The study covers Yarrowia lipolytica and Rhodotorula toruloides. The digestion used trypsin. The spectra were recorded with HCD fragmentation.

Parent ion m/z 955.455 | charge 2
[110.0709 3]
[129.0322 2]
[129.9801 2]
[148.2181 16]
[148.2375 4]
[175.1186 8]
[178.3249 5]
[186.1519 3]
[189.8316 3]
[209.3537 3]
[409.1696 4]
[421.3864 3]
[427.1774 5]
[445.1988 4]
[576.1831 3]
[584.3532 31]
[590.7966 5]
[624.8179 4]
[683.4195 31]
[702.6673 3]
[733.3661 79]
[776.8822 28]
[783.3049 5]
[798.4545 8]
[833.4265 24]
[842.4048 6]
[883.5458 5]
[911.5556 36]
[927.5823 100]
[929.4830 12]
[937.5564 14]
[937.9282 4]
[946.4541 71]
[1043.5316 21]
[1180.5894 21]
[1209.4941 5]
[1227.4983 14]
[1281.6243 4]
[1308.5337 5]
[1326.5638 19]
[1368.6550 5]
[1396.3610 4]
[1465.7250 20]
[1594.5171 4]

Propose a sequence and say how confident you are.
EDLSPSTHNMDVPNVVR
ID confidence: near certain, 99%

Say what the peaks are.
- immonium H, 110.0709
- y1, 175.1186
- b4-H2O, 427.1774
- b4, 445.1988
- y5, 584.3532
- y10^2, 590.7966
- y6, 683.4195
- y13^2, 733.3661
- y14^2, 776.8822
- y7, 798.4545
- y15^2, 833.4265
- y8, 929.4830
- parent-H2O^2, 946.4541
- y9, 1043.5316
- y10, 1180.5894
- b11-H2O, 1209.4941
- b11, 1227.4983
- y11, 1281.6243
- b12, 1326.5638
- y12, 1368.6550
- y13, 1465.7250

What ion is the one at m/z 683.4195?
The identity of the m/z 683.4195 peak is y6: the last 6 residues (VPNVVR), charge 1+.

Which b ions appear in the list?
b4, b11 and b12.

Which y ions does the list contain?
y1, y5, y6, y7, y8, y9, y10, y11, y12, y13, y14 and y15.

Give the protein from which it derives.
Translation initiation factor 5A (Rt10032_c22g6560, A0A511KQB3, Rhodotorula toruloides), residues 51 to 67 (not unique: other genes encoding it, 3).